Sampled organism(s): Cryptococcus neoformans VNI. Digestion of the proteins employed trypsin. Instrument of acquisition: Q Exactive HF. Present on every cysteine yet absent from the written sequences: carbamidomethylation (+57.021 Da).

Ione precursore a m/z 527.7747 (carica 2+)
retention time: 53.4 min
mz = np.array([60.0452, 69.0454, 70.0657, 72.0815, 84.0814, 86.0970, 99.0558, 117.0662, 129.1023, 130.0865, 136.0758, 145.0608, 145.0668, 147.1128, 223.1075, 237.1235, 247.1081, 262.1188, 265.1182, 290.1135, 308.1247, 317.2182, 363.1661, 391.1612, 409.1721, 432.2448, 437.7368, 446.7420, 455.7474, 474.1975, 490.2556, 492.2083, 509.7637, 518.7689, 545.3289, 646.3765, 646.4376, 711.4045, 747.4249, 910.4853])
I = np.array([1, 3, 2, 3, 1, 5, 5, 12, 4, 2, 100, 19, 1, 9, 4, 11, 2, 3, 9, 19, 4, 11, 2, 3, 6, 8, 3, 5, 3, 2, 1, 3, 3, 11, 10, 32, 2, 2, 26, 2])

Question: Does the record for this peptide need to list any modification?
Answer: Modifications to report: none.

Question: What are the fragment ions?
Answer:
* 136.0758 = imm Y
* 646.3765 = y6
* 747.4249 = y7
* 145.0608 = b2
* 290.1135 = b3-H2O
* 117.0662 = a2
* 518.7689 = p-H2O 2+
* 237.1235 = YT-CO internal
* 317.2182 = y3
* 545.3289 = y5
* 265.1182 = YT internal
* 147.1128 = y1
* 432.2448 = y4
* 409.1721 = b4
* 86.0970 = imm L/I
* 446.7420 = y8-H2O 2+
* 129.1023 = y1-H2O
* 308.1247 = b3
* 391.1612 = b4-H2O
* 455.7474 = y8 2+
* 492.2083 = b5-H2O
* 910.4853 = y8
* 130.0865 = y1-NH3
* 247.1081 = YT-H2O internal
* 60.0452 = imm S
* 84.0814 = imm K-NH3
* 490.2556 = y9-H2O 2+

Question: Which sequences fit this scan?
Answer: GSYTTIDGLK
Est. probability: 0.99
Lower-ranked matches: -

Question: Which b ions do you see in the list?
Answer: b2, b3 and b4.

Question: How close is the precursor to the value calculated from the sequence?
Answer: The theoretical value, m/z 527.7744, yields a relative error of +0.6 ppm.

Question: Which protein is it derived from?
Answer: Dienelactone hydrolase domain-containing protein (CNAG_05638, J9W219), residues 18 to 27.